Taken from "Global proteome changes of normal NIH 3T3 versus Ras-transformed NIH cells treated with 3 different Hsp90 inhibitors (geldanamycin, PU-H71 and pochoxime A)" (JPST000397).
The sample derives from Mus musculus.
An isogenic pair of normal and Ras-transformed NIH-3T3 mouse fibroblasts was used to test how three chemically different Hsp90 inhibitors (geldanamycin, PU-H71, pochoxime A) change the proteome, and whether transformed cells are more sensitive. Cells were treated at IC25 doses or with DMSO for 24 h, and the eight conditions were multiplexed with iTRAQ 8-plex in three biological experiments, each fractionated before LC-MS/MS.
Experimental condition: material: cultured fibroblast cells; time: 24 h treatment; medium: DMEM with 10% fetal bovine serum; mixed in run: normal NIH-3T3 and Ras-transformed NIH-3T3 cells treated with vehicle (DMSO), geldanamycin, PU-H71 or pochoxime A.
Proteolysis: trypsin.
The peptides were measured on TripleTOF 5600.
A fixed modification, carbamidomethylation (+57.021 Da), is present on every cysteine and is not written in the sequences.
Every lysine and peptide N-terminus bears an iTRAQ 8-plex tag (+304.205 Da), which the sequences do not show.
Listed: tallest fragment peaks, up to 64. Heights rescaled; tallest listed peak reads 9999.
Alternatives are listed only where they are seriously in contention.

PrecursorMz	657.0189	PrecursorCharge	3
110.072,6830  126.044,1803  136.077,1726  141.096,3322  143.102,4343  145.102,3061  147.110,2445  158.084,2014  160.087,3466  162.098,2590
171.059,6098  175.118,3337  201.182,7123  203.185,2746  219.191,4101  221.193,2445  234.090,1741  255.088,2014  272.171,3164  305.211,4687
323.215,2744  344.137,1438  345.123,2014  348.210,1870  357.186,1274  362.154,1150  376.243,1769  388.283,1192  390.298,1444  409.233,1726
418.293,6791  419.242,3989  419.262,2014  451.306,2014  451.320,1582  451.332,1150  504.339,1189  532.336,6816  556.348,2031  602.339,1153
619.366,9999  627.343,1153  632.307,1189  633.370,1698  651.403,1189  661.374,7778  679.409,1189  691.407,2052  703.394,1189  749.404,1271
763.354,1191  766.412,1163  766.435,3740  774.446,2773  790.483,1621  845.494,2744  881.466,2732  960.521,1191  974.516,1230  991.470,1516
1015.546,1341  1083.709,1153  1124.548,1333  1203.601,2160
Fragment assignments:
175.118,y1
272.171,y2
409.233,y3
619.366,y5
766.435,y6
881.466,y7
1124.548,y9
418.293,b1
532.336,b2
661.374,b3
845.494,b5
960.521,b6
1203.601,b8
602.339,y5-NH3
749.404,y6-NH3
390.298,a1
504.339,a2
110.072,H immonium
305.211,cleaved tag
Putative peptide: LNELADQDFPLHPR - 90%
PTMs: only the fixed ones
Chemical formula: C81[13C]7H137N24[15N]O26
Error: -1.2 ppm
Share of listed intensity explained: 41%
Bond coverage: 11 of 13
Precursor neutral mass: 1968.035 Da
Stretches of unproven order: L4-A5, P10-L11